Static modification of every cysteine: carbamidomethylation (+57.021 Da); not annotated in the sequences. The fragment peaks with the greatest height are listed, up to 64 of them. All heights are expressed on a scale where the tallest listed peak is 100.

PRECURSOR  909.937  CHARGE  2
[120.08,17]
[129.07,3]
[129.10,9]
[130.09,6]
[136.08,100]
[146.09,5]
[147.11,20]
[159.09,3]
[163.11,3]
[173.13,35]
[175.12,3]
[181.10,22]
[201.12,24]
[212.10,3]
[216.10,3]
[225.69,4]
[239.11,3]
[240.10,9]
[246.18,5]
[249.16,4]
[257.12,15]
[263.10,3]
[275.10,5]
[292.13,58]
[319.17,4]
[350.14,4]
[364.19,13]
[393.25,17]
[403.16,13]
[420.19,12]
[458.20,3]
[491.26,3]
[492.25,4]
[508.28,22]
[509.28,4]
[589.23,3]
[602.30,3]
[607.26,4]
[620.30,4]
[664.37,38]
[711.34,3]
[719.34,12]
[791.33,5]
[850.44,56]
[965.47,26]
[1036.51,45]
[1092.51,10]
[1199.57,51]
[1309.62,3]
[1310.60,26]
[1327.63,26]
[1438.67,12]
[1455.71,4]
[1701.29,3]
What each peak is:
m/z 120.08: imm(F)
m/z 129.10: y1-H2O
m/z 130.09: y1-NH3
m/z 136.08: imm(Y)
m/z 147.11: y1
m/z 159.09: imm(W)
m/z 173.13: a2
m/z 201.12: b2
m/z 246.18: y2
m/z 257.12: internal QQ
m/z 263.10: internal DF
m/z 292.13: internal YQ
m/z 350.14: internal YAD
m/z 364.19: b3
m/z 393.25: y3
m/z 420.19: internal YQQ
m/z 458.20: internal DWGV
m/z 492.25: b4
m/z 508.28: y4
m/z 602.30: b5-H2O
m/z 620.30: b5
m/z 664.37: y6
m/z 719.34: y12-H2O++
m/z 850.44: y7
m/z 965.47: y8
m/z 1036.51: y9
m/z 1199.57: y10
m/z 1309.62: y11-H2O
m/z 1310.60: y11-NH3
m/z 1327.63: y11
m/z 1438.67: y12-NH3
m/z 1455.71: y12
Hits:
* SLYQQYADWGVDFVK, near certain, 99%
Modifications: none
Elemental formula: C86H119N19O25
Monoisotopic mass: 1817.8625 Da
Intensity explained: 85%
Bond coverage: 12 of 14
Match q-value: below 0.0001
Protein match: Alpha-galactosidase (LOC101245945, A0A3Q7GGD9)
Residues: 203-217
Neutral mass: 1817.859 Da
Residues whose order the peaks leave open: S1-L2, G10-V11

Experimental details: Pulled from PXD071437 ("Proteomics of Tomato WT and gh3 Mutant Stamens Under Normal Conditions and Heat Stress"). Sample from Solanum lycopersicum. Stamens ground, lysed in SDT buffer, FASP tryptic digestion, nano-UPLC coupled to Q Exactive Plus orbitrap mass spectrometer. Conditions of this sample: strain: Micro-Tom; material: stamens from 10 mm floral buds. Digestion: trypsin.